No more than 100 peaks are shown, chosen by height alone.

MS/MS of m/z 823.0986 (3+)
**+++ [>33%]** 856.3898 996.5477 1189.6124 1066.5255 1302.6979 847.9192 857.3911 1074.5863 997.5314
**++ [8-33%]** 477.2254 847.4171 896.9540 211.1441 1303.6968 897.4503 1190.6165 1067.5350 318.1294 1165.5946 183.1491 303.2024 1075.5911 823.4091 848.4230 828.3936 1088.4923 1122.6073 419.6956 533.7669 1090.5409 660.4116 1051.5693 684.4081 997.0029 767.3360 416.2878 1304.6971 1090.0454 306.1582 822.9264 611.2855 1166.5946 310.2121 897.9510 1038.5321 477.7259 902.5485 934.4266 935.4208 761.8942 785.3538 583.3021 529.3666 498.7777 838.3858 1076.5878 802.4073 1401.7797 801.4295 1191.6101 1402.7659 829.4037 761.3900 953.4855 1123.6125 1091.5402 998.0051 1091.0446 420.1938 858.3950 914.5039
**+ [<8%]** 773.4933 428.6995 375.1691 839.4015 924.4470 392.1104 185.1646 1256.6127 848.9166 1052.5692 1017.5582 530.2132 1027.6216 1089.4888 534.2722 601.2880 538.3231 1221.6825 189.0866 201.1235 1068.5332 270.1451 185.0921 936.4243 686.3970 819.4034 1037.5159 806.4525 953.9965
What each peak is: 303.20 (y3 +GVK); 416.29 (y4 +L); 529.37 (y5 +L); 660.41 (y6 +M); 773.49 (y7 +L); 1017.56 (y9 +DE); 1074.59 (y10 +G); 1189.61 (y11 +D); 1302.70 (y12 +L); 806.45 (y15++ +PLV); 611.29 (b6); 785.35 (b8 +SS); 856.39 (b9 +A); 428.70 (b9++); 477.23 (b10++ +P); 1066.53 (b11 +L); 533.77 (b11++); 1165.59 (b12 +V); 583.30 (b12++); 767.34 (b8-H2O); 838.39 (b9-H2O); 419.70 (b9-H2O++); 828.39 (a9); 1038.53 (a11); 183.15 (PL-CO internal); 211.14 (PL internal); 310.21 (PLV internal); 538.32 (PLVLD internal); 420.19 (b9-H2O++ isotope); 477.73 (b10++ isotope); 534.27 (b11++ isotope); 829.40 (a9 isotope); 857.39 (b9 isotope); 858.40 (b9 2nd isotope); 1067.54 (b11 isotope); 1068.53 (b11 2nd isotope); 1075.59 (y10 isotope); 1076.59 (y10 2nd isotope); 1166.59 (b12 isotope); 1190.62 (y11 isotope); 1191.61 (y11 2nd isotope); 1303.70 (y12 isotope); 1304.70 (y12 2nd isotope)
Proposed sequence: RNPAGDSSAPLVLDGDELMLLGVK, 99%
Chemical formula: C106H179N29O36S; Precursor error: -2.0 ppm; Matched intensity: 53%; Backbone bonds with an ion: 14 of 23; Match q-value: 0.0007; Protein: Aminopeptidase N (pepN, A0ABX6EIG8); Location: 45-68; Order not fixed by the main ion series: R1-D6, D16-E17, G22-K24

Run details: Source species: Methylocystis hydrogenophila. Experimental condition: strain: SC2; material: cells. Protease for the digest: trypsin. Recorded on Q Exactive.